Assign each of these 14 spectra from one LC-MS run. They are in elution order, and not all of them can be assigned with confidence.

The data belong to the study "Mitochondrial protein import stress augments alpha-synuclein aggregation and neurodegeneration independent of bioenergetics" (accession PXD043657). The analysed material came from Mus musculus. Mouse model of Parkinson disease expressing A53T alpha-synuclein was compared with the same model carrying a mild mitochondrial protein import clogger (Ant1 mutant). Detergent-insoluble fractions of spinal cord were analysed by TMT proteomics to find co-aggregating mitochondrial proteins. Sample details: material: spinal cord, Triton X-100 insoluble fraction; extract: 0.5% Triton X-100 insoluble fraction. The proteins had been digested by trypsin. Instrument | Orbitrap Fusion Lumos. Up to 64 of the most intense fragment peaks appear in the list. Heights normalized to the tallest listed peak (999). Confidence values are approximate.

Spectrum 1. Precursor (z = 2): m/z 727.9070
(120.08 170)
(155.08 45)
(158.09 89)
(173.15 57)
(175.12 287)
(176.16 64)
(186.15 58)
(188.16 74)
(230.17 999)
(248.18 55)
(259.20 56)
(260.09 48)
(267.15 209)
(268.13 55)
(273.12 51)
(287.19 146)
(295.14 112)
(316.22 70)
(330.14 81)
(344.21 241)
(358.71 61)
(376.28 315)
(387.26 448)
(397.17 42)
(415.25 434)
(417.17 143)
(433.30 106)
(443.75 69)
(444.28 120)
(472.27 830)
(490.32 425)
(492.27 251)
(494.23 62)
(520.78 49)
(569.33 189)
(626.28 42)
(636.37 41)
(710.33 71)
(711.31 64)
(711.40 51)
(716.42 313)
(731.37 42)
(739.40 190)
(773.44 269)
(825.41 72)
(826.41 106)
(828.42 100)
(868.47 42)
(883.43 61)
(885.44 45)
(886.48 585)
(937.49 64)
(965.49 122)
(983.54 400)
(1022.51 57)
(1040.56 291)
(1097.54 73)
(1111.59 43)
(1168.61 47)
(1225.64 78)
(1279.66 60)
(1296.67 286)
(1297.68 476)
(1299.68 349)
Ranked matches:
  [TMT6plex]-GGAGPP[Oxidation]GPEGGK[TMT6plex] | 90%
Theoretical neutral mass: 1453.7931 Da
Residues the ladder does not order: P8-E9
Peak annotations: 376.28 [y1] | 433.30 [y2] | 490.32 [y3] | 716.42 [y5] | 773.44 [y6] | 886.48 [y7] | 443.75 [y7++] | 983.54 [y8] | 492.27 [y8++] | 1040.56 [y9] | 520.78 [y9++] | 1111.59 [y10] | 1168.61 [y11] | 287.19 [b1] | 344.21 [b2] | 415.25 [b3] | 472.27 [b4] | 569.33 [b5] | 739.40 [b7] | 965.49 [b9] | 1022.51 [b10] | 868.47 [y7-H2O] | 259.20 [a1] | 316.22 [a2] | 387.26 [a3] | 444.28 [a4] | 711.40 [a7] | 937.49 [a9] | 155.08 [int. GP] | 268.13 [int. GPP[Oxidation]] | 397.17 [int. P[Oxidation]GPE] | 494.23 [int. PP[Oxidation]GPE] | 230.17 [cleaved tag]

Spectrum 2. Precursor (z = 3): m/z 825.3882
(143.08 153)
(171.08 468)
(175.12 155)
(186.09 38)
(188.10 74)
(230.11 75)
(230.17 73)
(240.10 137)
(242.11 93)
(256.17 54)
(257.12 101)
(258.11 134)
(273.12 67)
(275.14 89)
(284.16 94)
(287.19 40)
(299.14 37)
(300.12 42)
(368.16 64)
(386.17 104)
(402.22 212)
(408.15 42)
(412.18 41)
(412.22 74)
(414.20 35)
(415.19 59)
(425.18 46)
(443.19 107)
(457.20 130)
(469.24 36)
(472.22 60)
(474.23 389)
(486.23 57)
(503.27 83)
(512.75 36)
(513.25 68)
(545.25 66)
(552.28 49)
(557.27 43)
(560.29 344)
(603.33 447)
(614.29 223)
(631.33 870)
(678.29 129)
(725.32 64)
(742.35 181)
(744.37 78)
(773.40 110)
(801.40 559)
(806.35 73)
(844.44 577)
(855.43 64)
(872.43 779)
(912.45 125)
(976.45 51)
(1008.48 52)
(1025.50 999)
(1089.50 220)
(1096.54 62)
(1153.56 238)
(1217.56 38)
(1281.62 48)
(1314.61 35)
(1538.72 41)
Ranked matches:
  [TMT6plex]-GDTGAP[Oxidation]GAP[Oxidation]GSQGAP[Oxidation]GLQGM[Oxidation]P[Oxidation]GER | 75%
  something unlisted | 25%
Peak annotations: 175.12 [y1] | 474.23 [y4] | 678.29 [y6] | 806.35 [y7] | 976.45 [y9] | 1089.50 [y10] | 545.25 [y10++] | 1217.56 [y12] | 287.19 [b1] | 402.22 [b2] | 503.27 [b3] | 560.29 [b4] | 631.33 [b5] | 744.37 [b6] | 801.40 [b7] | 872.43 [b8] | 1314.61 [b13] | 457.20 [y4-NH3] | 557.27 [y5-CH4SO] | 614.29 [y6-CH4SO] | 742.35 [y7-CH4SO] | 855.43 [y8-CH4SO] | 912.45 [y9-CH4SO] | 1025.50 [y10-CH4SO] | 513.25 [y10-CH4SO++] | 1096.54 [y11-CH4SO] | 1153.56 [y12-CH4SO] | 1281.62 [y13-CH4SO] | 1538.72 [y16-CH4SO] | 603.33 [a5] | 773.40 [a7] | 844.44 [a8] | 143.08 [int. P[Oxidation]G-CO] | 171.08 [int. P[Oxidation]G] | 186.09 [int. QG] | 230.11 [int. TGA] | 240.10 [int. P[Oxidation]GS-H2O] | 242.11 [int. GAP[Oxidation]] | 257.12 [int. QGA] | 258.11 [int. P[Oxidation]GS] | 273.12 [int. GSQ] | 284.16 [int. P[Oxidation]GL] | 299.14 [int. GAP[Oxidation]G] | 300.12 [int. P[Oxidation]GE] | 386.17 [int. P[Oxidation]GSQ] | 412.18 [int. P[Oxidation]GAP[Oxidation]G] | 412.22 [int. P[Oxidation]GLQ] | 443.19 [int. P[Oxidation]GSQG] | 469.24 [int. P[Oxidation]GLQG] | 230.17 [cleaved tag]

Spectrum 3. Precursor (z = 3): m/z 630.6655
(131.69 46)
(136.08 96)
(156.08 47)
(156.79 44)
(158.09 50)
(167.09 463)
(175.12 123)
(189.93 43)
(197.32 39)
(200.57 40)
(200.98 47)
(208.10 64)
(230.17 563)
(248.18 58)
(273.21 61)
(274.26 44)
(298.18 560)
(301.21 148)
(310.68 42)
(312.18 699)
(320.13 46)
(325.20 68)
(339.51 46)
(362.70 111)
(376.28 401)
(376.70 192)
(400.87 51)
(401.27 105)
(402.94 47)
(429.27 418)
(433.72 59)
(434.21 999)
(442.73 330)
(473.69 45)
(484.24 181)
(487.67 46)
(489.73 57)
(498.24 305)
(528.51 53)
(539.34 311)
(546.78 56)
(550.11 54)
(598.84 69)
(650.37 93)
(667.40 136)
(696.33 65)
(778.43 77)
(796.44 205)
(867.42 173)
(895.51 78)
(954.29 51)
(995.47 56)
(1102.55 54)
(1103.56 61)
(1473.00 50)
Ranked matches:
  [TMT6plex]-AQH[Carbamidomethyl]EDQVEQYK[TMT6plex] | 75%
  something unlisted | 25%
Peak annotations: 376.28 [y1] | 539.34 [y2] | 667.40 [y3] | 796.44 [y4] | 895.51 [y5] | 301.21 [b1] | 429.27 [b2] | 312.18 [b3++] | 376.70 [b4++] | 867.42 [b5] | 434.21 [b5++] | 995.47 [b6] | 498.24 [b6++] | 650.37 [y3-NH3] | 778.43 [y4-H2O] | 489.73 [b6-NH3++] | 273.21 [a1] | 401.27 [a2] | 136.08 [immonium Y] | 230.17 [cleaved tag]

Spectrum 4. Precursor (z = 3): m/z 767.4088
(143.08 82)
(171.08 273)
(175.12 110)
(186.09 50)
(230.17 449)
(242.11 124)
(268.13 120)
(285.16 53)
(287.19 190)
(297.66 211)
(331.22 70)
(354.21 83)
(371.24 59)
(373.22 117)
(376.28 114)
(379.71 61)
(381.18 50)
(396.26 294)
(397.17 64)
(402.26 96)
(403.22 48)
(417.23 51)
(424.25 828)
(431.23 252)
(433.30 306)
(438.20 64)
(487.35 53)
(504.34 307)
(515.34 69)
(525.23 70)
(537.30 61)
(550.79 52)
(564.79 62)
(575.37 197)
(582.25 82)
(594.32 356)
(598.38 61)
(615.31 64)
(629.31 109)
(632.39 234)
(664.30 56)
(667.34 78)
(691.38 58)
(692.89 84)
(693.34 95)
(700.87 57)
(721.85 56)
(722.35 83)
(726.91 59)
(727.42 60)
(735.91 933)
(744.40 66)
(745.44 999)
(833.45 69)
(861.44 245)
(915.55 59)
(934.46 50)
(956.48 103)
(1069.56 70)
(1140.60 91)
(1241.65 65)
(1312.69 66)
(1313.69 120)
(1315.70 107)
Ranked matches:
  [TMT6plex]-GHP[Oxidation]GPP[Oxidation]GPP[Oxidation]GEQGLP[Oxidation]GAAGK[TMT6plex] | 55%
  [TMT6plex]-GHP[Oxidation]GPP[Oxidation]GP[Oxidation]PGEQGLP[Oxidation]GAAGK[TMT6plex] | 15%
  something unlisted | 30%
Too few site-determining ions to place the modification firmly.
Peak annotations (best match): 376.28 [y1] | 433.30 [y2] | 504.34 [y3] | 575.37 [y4] | 632.39 [y5] | 745.44 [y6] | 373.22 [y6++] | 915.55 [y8] | 287.19 [b1] | 424.25 [b2] | 537.30 [b3] | 594.32 [b4] | 297.66 [b4++] | 691.38 [b5] | 861.44 [b7] | 431.23 [b7++] | 564.79 [b10++] | 629.31 [b11++] | 693.34 [b12++] | 721.85 [b13++] | 934.46 [b18++] | 396.26 [a2] | 833.45 [a7] | 143.08 [int. AA] | 171.08 [int. P[Oxidation]G] | 186.09 [int. QG] | 242.11 [int. P[Oxidation]GA] | 268.13 [int. P[Oxidation]GP] | 381.18 [int. P[Oxidation]GPP[Oxidation]] | 397.17 [int. PP[Oxidation]GE] | 438.20 [int. P[Oxidation]GPP[Oxidation]G] | 525.23 [int. PP[Oxidation]GEQ] | 582.25 [int. PP[Oxidation]GEQG] | 230.17 [cleaved tag] | 722.35 [b13++ isotope]

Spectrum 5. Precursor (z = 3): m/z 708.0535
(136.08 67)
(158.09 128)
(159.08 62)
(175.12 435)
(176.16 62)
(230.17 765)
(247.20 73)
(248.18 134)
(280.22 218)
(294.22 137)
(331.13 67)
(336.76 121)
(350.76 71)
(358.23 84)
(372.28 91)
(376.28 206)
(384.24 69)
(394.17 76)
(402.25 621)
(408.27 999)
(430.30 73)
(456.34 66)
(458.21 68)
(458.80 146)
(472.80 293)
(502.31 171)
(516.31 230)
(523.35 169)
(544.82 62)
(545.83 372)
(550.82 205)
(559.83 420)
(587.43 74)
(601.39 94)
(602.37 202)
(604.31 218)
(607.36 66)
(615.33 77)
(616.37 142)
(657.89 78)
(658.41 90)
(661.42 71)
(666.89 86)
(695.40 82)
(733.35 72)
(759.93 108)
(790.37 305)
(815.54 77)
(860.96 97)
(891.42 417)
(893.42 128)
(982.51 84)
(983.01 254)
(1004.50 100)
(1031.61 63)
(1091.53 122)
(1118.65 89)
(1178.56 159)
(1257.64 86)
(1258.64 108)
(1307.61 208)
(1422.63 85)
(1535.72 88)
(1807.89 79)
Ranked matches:
  [TMT6plex]-K[TMT6plex]IDESSLTGESDQVR | 99%
Theoretical neutral mass: 2121.1319 Da
Termini: one end was not made by the enzyme
Residues the ladder does not order: S11-D12, Q13-V14
Peak annotations: 175.12 [y1] | 402.25 [y3] | 604.31 [y5] | 733.35 [y6] | 790.37 [y7] | 891.42 [y8] | 1004.50 [y9] | 1091.53 [y10] | 1178.56 [y11] | 1307.61 [y12] | 1422.63 [y13] | 1535.72 [y14] | 587.43 [b1] | 294.22 [b1++] | 350.76 [b2++] | 815.54 [b3] | 408.27 [b3++] | 472.80 [b4++] | 1031.61 [b5] | 516.31 [b5++] | 1118.65 [b6] | 559.83 [b6++] | 616.37 [b7++] | 666.89 [b8++] | 695.40 [b9++] | 759.93 [b10++] | 860.96 [b12++] | 158.09 [y1-NH3] | 384.24 [y3-H2O] | 550.82 [b6-H2O++] | 607.36 [b7-H2O++] | 657.89 [b8-H2O++] | 159.08 [int. TG] | 331.13 [int. SDQ] | 230.17 [cleaved tag]

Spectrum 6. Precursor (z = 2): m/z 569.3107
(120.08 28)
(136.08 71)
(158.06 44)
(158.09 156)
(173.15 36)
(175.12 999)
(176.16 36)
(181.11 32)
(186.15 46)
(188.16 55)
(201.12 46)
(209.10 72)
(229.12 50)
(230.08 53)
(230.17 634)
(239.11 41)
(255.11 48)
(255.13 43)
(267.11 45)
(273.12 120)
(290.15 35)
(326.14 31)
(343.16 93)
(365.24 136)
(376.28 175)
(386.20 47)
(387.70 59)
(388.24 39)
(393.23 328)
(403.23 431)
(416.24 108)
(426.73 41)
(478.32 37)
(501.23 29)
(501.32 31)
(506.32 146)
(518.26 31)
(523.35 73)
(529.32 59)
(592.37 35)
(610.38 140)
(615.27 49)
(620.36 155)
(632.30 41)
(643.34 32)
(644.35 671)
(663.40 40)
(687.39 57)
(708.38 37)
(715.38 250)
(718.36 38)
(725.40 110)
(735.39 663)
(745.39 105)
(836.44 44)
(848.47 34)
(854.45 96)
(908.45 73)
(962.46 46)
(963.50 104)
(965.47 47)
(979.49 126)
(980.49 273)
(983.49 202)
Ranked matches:
  [TMT6plex]-YLNDLDR | 99%
Theoretical neutral mass: 1136.6029 Da
Termini: one end was not made by the enzyme
Residues the ladder does not order: none
Peak annotations: 175.12 [y1] | 290.15 [y2] | 403.23 [y3] | 518.26 [y4] | 632.30 [y5] | 745.39 [y6] | 393.23 [b1] | 506.32 [b2] | 620.36 [b3] | 735.39 [b4] | 848.47 [b5] | 963.50 [b6] | 158.09 [y1-NH3] | 273.12 [y2-NH3] | 386.20 [y3-NH3] | 501.23 [y4-NH3] | 615.27 [y5-NH3] | 718.36 [b4-NH3] | 365.24 [a1] | 478.32 [a2] | 592.37 [a3] | 201.12 [int. DL-CO] | 229.12 [int. DL] | 230.08 [int. ND] | 343.16 [int. LND] | 136.08 [immonium Y] | 230.17 [cleaved tag]

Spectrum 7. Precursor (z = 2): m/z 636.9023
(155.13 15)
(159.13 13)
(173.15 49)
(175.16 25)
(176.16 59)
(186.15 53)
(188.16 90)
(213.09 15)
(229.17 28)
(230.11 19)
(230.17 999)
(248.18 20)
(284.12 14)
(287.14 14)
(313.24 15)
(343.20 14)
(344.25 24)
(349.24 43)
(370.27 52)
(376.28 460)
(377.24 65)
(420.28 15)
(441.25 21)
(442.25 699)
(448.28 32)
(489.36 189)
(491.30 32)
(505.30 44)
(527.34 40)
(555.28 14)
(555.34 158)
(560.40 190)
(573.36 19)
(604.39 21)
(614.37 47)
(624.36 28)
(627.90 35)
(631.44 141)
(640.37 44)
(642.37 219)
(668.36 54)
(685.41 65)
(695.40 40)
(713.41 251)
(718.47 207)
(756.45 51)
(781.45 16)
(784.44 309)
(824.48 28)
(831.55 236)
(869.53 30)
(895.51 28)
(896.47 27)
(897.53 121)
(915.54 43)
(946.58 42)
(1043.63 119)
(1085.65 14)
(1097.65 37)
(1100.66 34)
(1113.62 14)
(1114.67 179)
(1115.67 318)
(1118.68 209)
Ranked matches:
  [TMT6plex]-PDLSAALK[TMT6plex] | 99%
Theoretical neutral mass: 1271.7855 Da
Residues the ladder does not order: none
Peak annotations: 376.28 [y1] | 489.36 [y2] | 560.40 [y3] | 631.44 [y4] | 718.47 [y5] | 831.55 [y6] | 946.58 [y7] | 442.25 [b2] | 555.34 [b3] | 642.37 [b4] | 713.41 [b5] | 784.44 [b6] | 897.53 [b7] | 624.36 [b4-H2O] | 695.40 [b5-H2O] | 527.34 [a3] | 614.37 [a4] | 685.41 [a5] | 756.45 [a6] | 869.53 [a7] | 627.90 [precursor-H2O++] | 230.11 [int. SAA] | 343.20 [int. LSAA] | 230.17 [cleaved tag]

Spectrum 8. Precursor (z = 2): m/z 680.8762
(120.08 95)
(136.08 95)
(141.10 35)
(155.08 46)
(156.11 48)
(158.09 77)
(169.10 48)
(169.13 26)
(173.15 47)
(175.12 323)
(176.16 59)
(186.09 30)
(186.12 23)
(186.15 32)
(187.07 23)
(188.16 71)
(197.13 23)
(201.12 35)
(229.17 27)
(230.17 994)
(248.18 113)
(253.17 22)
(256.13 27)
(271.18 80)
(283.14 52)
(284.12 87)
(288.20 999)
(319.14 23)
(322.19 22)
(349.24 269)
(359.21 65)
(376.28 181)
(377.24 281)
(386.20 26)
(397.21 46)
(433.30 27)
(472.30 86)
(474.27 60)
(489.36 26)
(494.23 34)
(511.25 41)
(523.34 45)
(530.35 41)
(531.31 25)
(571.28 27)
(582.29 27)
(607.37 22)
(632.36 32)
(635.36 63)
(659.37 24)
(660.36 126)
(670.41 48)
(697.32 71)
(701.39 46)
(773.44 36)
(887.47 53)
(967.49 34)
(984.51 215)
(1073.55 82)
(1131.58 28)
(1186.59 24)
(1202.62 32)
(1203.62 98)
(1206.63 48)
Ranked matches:
  [TMT6plex]-FPGQ[Deamidated]LNADLR | 99%
Theoretical neutral mass: 1359.7350 Da
Residues the ladder does not order: P2-G3, A7-D8
Peak annotations: 175.12 [y1] | 288.20 [y2] | 474.27 [y4] | 701.39 [y6] | 984.51 [y9] | 377.24 [b1] | 531.31 [b3] | 660.36 [b4] | 773.44 [b5] | 1073.55 [b8] | 158.09 [y1-NH3] | 271.18 [y2-NH3] | 386.20 [y3-NH3] | 571.28 [y5-NH3] | 967.49 [y9-NH3] | 349.24 [a1] | 632.36 [a4] | 155.08 [int. PG] | 186.09 [int. NA] | 187.07 [int. GQ[Deamidated]] | 284.12 [int. PGQ[Deamidated]] | 397.21 [int. PGQ[Deamidated]L] | 511.25 [int. PGQ[Deamidated]LN] | 582.29 [int. PGQ[Deamidated]LNA] | 120.08 [immonium F] | 230.17 [cleaved tag]

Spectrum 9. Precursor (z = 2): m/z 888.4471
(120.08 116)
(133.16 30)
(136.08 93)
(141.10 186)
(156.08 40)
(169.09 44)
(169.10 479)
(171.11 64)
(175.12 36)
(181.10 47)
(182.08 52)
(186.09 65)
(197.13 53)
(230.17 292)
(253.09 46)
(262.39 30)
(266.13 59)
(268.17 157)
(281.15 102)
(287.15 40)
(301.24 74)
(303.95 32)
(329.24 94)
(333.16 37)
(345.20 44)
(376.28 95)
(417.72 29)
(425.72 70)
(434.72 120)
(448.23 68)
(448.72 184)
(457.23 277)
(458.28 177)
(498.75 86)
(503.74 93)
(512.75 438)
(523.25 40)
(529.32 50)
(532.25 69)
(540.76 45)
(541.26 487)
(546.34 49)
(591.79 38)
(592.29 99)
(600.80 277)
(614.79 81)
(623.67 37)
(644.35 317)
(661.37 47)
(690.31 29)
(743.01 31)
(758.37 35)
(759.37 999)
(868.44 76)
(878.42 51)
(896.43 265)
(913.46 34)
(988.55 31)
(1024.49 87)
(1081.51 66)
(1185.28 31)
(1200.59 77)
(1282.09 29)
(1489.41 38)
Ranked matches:
  [TMT6plex]-VEADDHQGFVPAVY | 99%
Theoretical neutral mass: 1774.8729 Da
Termini: one end was not made by the enzyme
Residues the ladder does not order: V10-A12
Peak annotations: 182.08 [y1] | 281.15 [y2] | 329.24 [b1] | 458.28 [b2] | 529.32 [b3] | 644.35 [b4] | 759.37 [b5] | 896.43 [b6] | 1024.49 [b7] | 512.75 [b7++] | 1081.51 [b8] | 541.26 [b8++] | 614.79 [b9++] | 878.42 [b6-H2O] | 503.74 [b7-H2O++] | 532.25 [b8-H2O++] | 301.24 [a1] | 868.44 [a6] | 141.10 [int. PA-CO] | 169.10 [int. PA] | 171.11 [int. AV] | 186.09 [int. QG] | 197.13 [int. VP] | 253.09 [int. DH] | 266.13 [int. HQ] | 268.17 [int. VPA] | 333.16 [int. QGF] | 120.08 [immonium F] | 136.08 [immonium Y] | 230.17 [cleaved tag]

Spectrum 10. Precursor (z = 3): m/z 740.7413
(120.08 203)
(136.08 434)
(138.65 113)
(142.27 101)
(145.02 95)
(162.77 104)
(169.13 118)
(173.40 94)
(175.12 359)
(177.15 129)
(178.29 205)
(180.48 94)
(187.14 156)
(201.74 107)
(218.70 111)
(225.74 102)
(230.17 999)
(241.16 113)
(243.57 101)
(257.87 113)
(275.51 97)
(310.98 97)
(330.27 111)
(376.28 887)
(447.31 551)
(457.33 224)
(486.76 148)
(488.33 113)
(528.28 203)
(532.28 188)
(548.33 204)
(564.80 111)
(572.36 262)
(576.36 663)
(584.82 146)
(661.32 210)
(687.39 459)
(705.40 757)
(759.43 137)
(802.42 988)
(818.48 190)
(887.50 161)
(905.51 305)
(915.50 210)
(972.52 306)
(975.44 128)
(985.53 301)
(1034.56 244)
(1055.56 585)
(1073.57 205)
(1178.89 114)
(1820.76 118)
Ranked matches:
  K[TMT6plex]VDDDLGTIESLEEAK[TMT6plex] | 99%
Theoretical neutral mass: 2219.1939 Da
Residues the ladder does not order: K1-V2
Peak annotations: 376.28 [y1] | 447.31 [y2] | 576.36 [y3] | 705.40 [y4] | 818.48 [y5] | 905.51 [y6] | 1034.56 [y7] | 457.33 [b2] | 572.36 [b3] | 687.39 [b4] | 802.42 [b5] | 915.50 [b6] | 972.52 [b7] | 486.76 [b7++] | 1073.57 [b8] | 887.50 [y6-H2O] | 1055.56 [b8-H2O] | 528.28 [b8-H2O++] | 584.82 [b9-H2O++] | 330.27 [a1] | 230.17 [cleaved tag]

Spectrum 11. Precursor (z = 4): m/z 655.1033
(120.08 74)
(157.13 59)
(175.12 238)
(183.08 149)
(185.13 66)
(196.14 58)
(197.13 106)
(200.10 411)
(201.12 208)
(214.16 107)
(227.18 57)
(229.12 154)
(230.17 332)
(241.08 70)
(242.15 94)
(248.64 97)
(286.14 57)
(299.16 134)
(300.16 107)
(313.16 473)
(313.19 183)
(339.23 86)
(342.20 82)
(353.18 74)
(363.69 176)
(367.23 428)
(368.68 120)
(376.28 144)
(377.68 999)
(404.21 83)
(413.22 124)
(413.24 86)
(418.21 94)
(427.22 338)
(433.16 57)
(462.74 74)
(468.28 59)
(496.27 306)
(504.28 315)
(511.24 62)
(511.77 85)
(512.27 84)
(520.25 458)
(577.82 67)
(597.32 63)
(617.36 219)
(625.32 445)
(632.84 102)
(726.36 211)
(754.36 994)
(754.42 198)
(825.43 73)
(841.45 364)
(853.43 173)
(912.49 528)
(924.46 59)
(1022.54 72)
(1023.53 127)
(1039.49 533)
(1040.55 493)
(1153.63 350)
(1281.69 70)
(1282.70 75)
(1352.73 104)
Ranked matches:
  [TMT6plex]-HEEEVADLLAQIQASHITVER | 99%
Theoretical neutral mass: 2616.3710 Da
Termini: one end was not made by the enzyme
Residues the ladder does not order: T18-E20
Peak annotations: 175.12 [y1] | 504.28 [y4] | 617.36 [y5] | 754.42 [y6] | 841.45 [y7] | 912.49 [y8] | 1040.55 [y9] | 1153.63 [y10] | 1281.69 [y11] | 1352.73 [y12] | 367.23 [b1] | 496.27 [b2] | 248.64 [b2++] | 625.32 [b3] | 313.16 [b3++] | 754.36 [b4] | 377.68 [b4++] | 853.43 [b5] | 427.22 [b5++] | 924.46 [b6] | 462.74 [b6++] | 1039.49 [b7] | 520.25 [b7++] | 1022.54 [y9-H2O] | 1023.53 [y9-NH3] | 511.77 [y9-H2O++] | 512.27 [y9-NH3++] | 632.84 [y11-NH3++] | 368.68 [b4-H2O++] | 418.21 [b5-H2O++] | 511.24 [b7-H2O++] | 339.23 [a1] | 468.28 [a2] | 597.32 [a3] | 726.36 [a4] | 825.43 [a5] | 157.13 [int. LA-CO] | 185.13 [int. LA] | 200.10 [int. AQ] | 201.12 [int. TV] | 214.16 [int. QI-CO] | 227.18 [int. LL] | 229.12 [int. EV] | 242.15 [int. QI] | 286.14 [int. VAD] | 300.16 [int. EVA] | 313.19 [int. LAQ] | 342.20 [int. DLL] | 413.24 [int. ADLL] | 230.17 [cleaved tag] | 1282.70 [y11 isotope]

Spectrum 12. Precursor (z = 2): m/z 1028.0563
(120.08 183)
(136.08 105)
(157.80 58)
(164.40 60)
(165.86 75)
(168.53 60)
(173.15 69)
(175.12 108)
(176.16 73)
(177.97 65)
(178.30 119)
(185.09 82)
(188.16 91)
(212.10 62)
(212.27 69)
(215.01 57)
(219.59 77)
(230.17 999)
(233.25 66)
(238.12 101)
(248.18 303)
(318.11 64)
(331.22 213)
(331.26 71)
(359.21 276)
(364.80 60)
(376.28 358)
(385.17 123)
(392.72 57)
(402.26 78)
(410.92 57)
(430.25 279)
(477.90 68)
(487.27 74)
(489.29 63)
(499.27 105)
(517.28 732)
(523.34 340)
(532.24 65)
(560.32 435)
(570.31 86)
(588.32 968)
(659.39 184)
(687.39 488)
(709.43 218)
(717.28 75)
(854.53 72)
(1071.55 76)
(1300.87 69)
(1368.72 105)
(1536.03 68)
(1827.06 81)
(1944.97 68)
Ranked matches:
  [TMT6plex]-EASAVPSAEFQWFK[TMT6plex] | 99%
Theoretical neutral mass: 2054.0879 Da
Termini: one end was not made by the enzyme
Residues the ladder does not order: P6-E9, F10-Q11
Peak annotations: 376.28 [y1] | 523.34 [y2] | 709.43 [y3] | 1368.72 [y9] | 359.21 [b1] | 430.25 [b2] | 517.28 [b3] | 588.32 [b4] | 687.39 [b5] | 1071.55 [b9] | 499.27 [b3-H2O] | 570.31 [b4-H2O] | 331.22 [a1] | 402.26 [a2] | 489.29 [a3] | 560.32 [a4] | 659.39 [a5] | 185.09 [int. PS] | 385.17 [int. PSAE] | 532.24 [int. PSAEF] | 120.08 [immonium F] | 230.17 [cleaved tag]

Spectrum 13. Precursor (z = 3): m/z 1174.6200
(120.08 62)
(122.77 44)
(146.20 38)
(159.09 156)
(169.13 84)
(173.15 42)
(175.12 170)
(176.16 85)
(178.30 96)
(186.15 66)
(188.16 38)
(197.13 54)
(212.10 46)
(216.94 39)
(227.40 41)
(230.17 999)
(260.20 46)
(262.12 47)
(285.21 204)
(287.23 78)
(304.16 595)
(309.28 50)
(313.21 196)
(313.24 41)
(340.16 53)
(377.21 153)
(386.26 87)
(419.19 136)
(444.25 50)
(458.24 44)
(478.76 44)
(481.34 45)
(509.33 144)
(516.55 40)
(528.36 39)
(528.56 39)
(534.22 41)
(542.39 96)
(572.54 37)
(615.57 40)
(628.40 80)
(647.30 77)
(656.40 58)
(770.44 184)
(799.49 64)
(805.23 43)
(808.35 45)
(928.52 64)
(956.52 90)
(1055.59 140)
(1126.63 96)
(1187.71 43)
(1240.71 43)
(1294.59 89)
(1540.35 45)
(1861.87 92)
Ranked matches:
  [TMT6plex]-M[Oxidation]PVFNWVALK[TMT6plex]PNQINGTVFNEIDDER via the M+1 peak | 75%
  [TMT6plex]-M[Oxidation]PVFNWVALK[TMT6plex]PNQIN[Deamidated]GTVFNEIDDER | 10%
  something unlisted | 15%
The 1 Da shift has two readings: isotope or deamidation.
Peak annotations (best match): 175.12 [y1] | 304.16 [y2] | 419.19 [y3] | 534.22 [y4] | 647.30 [y5] | 1294.59 [y11] | 377.21 [b1] | 509.33 [b3-CH4SO] | 656.40 [b4-CH4SO] | 770.44 [b5-CH4SO] | 956.52 [b6-CH4SO] | 1055.59 [b7-CH4SO] | 1126.63 [b8-CH4SO] | 340.16 [int. PNQ] | 458.24 [int. PVFN] | 542.39 [int. ALK[TMT6plex]] | 120.08 [immonium F] | 159.09 [immonium W] | 230.17 [cleaved tag]

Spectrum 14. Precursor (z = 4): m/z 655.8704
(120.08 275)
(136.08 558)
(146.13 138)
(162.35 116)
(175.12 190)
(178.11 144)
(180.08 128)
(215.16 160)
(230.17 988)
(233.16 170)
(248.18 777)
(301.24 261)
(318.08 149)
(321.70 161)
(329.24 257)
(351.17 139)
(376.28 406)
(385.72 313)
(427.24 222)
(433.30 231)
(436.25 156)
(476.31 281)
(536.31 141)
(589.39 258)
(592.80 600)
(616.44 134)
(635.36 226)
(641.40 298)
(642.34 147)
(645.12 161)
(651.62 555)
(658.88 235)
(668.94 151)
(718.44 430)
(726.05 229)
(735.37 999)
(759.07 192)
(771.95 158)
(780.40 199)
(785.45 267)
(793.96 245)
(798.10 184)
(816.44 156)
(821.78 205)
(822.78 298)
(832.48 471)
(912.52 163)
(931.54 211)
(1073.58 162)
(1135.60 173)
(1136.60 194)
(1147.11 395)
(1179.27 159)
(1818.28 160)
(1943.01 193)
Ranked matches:
  [TMT6plex]-VFLENVIRDAVTYTEH[Carbamidomethyl]AK[TMT6plex] | 75%
  something unlisted | 25%
Peak annotations: 376.28 [y1] | 641.40 [y3] | 385.72 [y4++] | 436.25 [y5++] | 1135.60 [y7] | 329.24 [b1] | 476.31 [b2] | 589.39 [b3] | 718.44 [b4] | 832.48 [b5] | 931.54 [b6] | 793.96 [b12++] | 427.24 [y5-H2O++] | 780.40 [y11-NH3++] | 785.45 [b12-NH3++] | 301.24 [a1] | 651.62 [precursor-NH3++++] | 120.08 [immonium F] | 136.08 [immonium Y] | 230.17 [cleaved tag] | 1136.60 [y7 isotope]